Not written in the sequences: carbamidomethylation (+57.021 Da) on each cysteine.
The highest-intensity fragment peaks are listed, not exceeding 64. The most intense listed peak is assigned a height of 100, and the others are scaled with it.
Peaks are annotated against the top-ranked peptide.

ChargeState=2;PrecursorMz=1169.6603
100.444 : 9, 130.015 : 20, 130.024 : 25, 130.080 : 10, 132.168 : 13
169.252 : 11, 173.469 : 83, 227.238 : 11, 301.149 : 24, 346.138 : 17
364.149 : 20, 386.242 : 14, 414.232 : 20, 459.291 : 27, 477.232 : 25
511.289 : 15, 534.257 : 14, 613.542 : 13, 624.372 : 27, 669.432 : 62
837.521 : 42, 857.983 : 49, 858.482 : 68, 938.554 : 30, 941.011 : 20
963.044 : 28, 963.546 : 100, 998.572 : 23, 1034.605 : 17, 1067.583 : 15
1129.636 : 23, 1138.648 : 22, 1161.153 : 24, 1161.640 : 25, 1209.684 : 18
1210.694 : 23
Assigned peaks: [(301.15, "internal SAAA"), (386.24, "a5"), (414.23, "b5"), (459.29, "y4"), (511.29, "b6"), (624.37, "b7"), (669.43, "y6"), (837.52, "y8"), (857.98, "y17(2+)"), (858.48, "y17(2+) isotope"), (963.04, "y19(2+)"), (998.57, "y20(2+)"), (1129.64, "b12"), (1138.65, "y11"), (1161.15, "precursor-NH3(2+)"), (1209.68, "y12"), (1210.69, "y12 isotope")]
Possible peptides:
1. ISAAAPIPTAHVAAETPAPIIQAK, probability 90%
Chemical formula: C106H176N28O31
Theoretical neutral mass: 2337.3056 Da
Mass error: +0.2 ppm
Share of listed intensity explained: 52%
Backbone bonds with an ion: 9 of 23
Measured neutral mass: 2337.306 Da
Stretches of unproven order: I1-A4, P8-V12, A14-T16, P17-A18, P19-I20, I21-K24

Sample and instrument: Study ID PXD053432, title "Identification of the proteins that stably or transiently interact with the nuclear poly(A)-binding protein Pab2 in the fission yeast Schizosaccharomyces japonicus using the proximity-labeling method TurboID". Taxon: Schizosaccharomyces japonicus. The sample: material: vegetative cells; genotype: Pab2-TurboID fusion; treatment: bait: Pab2-TurboID proximity labeling; extract: streptavidin enrichment of biotinylated proteins. The proteins had been digested by trypsin. Spectra were acquired by HCD fragmentation; the instrument was Orbitrap Fusion.